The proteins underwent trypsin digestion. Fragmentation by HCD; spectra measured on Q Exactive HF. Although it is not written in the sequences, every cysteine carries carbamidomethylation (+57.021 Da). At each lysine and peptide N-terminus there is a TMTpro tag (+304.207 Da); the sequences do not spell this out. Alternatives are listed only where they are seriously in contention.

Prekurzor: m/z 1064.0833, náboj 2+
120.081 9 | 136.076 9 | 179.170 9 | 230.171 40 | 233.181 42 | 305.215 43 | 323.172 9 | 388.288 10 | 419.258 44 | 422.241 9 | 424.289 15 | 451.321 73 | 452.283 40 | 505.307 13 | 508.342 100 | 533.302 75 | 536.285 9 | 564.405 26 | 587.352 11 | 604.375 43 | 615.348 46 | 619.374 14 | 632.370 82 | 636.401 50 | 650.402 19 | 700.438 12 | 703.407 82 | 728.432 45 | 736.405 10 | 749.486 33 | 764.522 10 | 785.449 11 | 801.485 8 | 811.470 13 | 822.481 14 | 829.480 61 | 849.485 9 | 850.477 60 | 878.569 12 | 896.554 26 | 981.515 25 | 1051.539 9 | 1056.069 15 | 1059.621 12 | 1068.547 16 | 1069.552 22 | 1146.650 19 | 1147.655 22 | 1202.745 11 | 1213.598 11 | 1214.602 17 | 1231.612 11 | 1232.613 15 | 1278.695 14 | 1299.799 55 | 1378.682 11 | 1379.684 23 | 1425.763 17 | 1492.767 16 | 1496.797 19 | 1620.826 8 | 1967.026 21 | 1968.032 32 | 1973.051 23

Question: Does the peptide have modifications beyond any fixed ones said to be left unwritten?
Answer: No modification to report.

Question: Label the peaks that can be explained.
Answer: imm. F = 120.081 | imm. Y = 136.076 | cleaved tag = 305.215 | b1 = 419.258 | y1 = 451.321 | a2 = 505.307 | y2 = 508.342 | b2 = 533.302 | a3 = 604.375 | b3-NH3 = 615.348 | y3-NH3 = 619.374 | b3 = 632.370 | y3 = 636.401 | b4 = 703.407 | y4 = 749.486 | a5 = 822.481 | b5 = 850.477 | y5 = 896.554 | b6 = 981.515 | y6 = 1059.621 | b7 = 1068.547 | y7 = 1146.650 | y7 13C = 1147.655 | b8-H2O = 1213.598 | b8 = 1231.612 | b8 13C = 1232.613 | b9 = 1378.682

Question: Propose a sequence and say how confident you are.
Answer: NNVAFMSYFLQGK 99%

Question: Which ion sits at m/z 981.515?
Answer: That peak, m/z 981.515, is b6: the first 6 residues (NNVAFM), charge 1+.